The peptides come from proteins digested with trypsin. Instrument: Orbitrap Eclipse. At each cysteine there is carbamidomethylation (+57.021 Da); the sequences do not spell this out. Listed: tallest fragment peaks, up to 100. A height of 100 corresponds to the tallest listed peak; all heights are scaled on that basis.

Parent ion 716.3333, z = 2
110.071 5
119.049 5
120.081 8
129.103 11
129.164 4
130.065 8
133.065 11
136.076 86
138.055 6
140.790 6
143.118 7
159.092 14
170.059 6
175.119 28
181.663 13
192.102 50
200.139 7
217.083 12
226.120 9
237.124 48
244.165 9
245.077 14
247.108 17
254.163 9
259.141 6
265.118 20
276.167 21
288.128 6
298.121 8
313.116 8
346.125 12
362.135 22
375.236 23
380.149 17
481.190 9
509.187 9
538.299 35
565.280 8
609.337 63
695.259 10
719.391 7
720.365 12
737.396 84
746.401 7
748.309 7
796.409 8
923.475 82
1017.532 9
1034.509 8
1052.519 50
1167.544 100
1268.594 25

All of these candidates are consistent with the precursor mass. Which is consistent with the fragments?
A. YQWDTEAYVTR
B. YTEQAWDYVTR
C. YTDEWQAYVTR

Answer: C
The counts of b and y ions that match are 6 for A, 7 for B and 13 for C.

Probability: 0.99
Peak assignments: 175.119 (y1) | 276.167 (y2) | 375.236 (y3) | 538.299 (y4) | 609.337 (y5) | 737.396 (y6) | 923.475 (y7) | 1052.519 (y8) | 1167.544 (y9) | 1268.594 (y10) | 265.118 (b2) | 380.149 (b3) | 509.187 (b4) | 259.141 (y2-NH3) | 719.391 (y6-H2O) | 720.365 (y6-NH3) | 1034.509 (y8-H2O) | 247.108 (b2-H2O) | 362.135 (b3-H2O) | 237.124 (a2) | 481.190 (a4) | 217.083 (internal TD) | 245.077 (internal DE) | 346.125 (internal TDE) | 136.076 (immonium Y) | 159.092 (immonium W)